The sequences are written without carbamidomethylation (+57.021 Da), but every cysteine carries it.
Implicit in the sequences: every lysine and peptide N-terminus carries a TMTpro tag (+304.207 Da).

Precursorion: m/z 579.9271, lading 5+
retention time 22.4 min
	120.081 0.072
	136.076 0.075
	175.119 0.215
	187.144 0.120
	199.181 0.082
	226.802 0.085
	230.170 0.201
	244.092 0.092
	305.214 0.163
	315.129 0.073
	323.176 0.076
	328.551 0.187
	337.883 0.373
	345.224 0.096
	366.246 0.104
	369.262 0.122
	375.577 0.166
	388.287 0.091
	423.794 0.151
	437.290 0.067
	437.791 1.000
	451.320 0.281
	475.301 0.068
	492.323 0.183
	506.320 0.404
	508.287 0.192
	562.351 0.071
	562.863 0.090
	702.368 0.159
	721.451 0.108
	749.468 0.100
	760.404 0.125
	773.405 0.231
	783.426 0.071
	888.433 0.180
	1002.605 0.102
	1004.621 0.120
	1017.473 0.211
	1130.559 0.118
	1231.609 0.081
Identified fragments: 136.076 (immonium Y) | 175.119 (y1) | 244.092 (internal-NE) | 305.214 (whole tag) | 315.129 (internal-NEA) | 323.176 (y5^2+) | 337.883 (b3^3+) | 345.224 (y3) | 369.262 (b1^2+) | 375.577 (b4^3+) | 437.791 (b2^2+) | 506.320 (b3^2+) | 508.287 (y4) | 562.863 (b4^2+) | 702.368 (y6) | 773.405 (y7) | 888.433 (y8) | 1017.473 (y9) | 1130.559 (y10) | 1231.609 (y11)
Putative IDs:
1. KHHLIINEATLEDAGHYAVR (prob. 99%)
Mods: only the fixed ones | Elemental formula: C117[13C]14H209N33[15N]4O36 | Bonds covered: 14 of 19 | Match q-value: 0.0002 | Observed mass: 2894.599 Da | Residues whose order the peaks leave open: I5-A9, A18-V19

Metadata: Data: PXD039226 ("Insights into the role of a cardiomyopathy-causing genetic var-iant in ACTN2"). Source organism: Mus musculus. Sample conditions: strain: C57BL/6J; material: embryonic heart ventricle; time: embryonic day 15.5; multiplexed genotypes: wild type and homozygous Actn2 p.Met228Thr (6 each). Enzymatic digestion was performed using trypsin. The mass spectrometer used for acquisition was Q Exactive HF.